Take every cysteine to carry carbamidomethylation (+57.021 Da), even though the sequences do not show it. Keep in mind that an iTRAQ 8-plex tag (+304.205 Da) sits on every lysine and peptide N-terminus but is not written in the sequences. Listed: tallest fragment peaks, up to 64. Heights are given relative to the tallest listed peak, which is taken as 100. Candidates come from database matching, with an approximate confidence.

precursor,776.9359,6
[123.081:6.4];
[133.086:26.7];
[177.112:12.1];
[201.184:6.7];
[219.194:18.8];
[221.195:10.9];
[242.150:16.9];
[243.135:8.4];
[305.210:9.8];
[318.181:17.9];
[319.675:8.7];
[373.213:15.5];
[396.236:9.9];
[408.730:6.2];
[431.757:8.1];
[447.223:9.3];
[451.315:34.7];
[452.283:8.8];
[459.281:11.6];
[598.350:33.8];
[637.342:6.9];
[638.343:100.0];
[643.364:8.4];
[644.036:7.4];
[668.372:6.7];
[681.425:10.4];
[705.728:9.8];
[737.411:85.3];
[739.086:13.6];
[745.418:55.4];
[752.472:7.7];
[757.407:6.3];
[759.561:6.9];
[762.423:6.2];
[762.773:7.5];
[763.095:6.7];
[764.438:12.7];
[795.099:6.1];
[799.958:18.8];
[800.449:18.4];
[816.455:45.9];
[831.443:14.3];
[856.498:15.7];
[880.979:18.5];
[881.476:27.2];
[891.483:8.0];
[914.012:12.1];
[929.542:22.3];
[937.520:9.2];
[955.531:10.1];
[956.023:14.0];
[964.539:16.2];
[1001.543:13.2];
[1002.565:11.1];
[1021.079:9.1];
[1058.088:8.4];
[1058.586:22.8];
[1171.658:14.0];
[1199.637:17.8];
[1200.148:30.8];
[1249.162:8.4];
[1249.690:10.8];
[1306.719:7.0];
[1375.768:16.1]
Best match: FADVPGGFKALDTINDAGVLQIVAFIGFLELAFM[Oxidation]K
P(correct): 0.99
Alternatives: none
Mods: oxidation on M34 | Chemical formula: C198[13C]21H343N48[15N]3O57S | Mass error: -2.7 ppm | Backbone bonds with an ion: 20 of 34 | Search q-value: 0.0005 | Protein match: Protein fucoxanthin chlorophyll a/c protein (PTTT1_LOCUS50574, A0A8J9X892) | Protein positions: 102-136 | Species: Phaeodactylum tricornutum | Measured neutral mass: 4655.572 Da
Peak annotations:
451.32,y1
598.35,y2
745.42,y3
373.21,y3^2
816.46,y4
408.73,y4^2
929.54,y5
1058.59,y6
1171.66,y7
1375.77,y9
452.28,b1
638.34,b3
737.41,b4
891.48,b6
764.44,b9^2
799.96,b10^2
856.50,b11^2
914.01,b12^2
964.54,b13^2
1021.08,b14^2
1199.64,b18^2
1249.16,b19^2
681.43,y3-CH4SO
955.53,b13-H2O^2
956.02,b13-NH3^2
242.15,int. LQ
243.14,int. LE
318.18,int. VAF
447.22,int. GFLE
305.21,tag ion
1200.15,b18^2 isotope

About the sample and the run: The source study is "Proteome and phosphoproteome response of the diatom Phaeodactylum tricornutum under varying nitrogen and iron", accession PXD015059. The sample analysed here came from Phaeodactylum tricornutum. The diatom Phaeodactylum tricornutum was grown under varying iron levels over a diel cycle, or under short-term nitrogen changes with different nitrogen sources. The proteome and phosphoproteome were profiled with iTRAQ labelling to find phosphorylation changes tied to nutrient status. Sample conditions: material: cells. The proteins had been digested by trypsin. The spectra were recorded on LTQ Orbitrap Velos.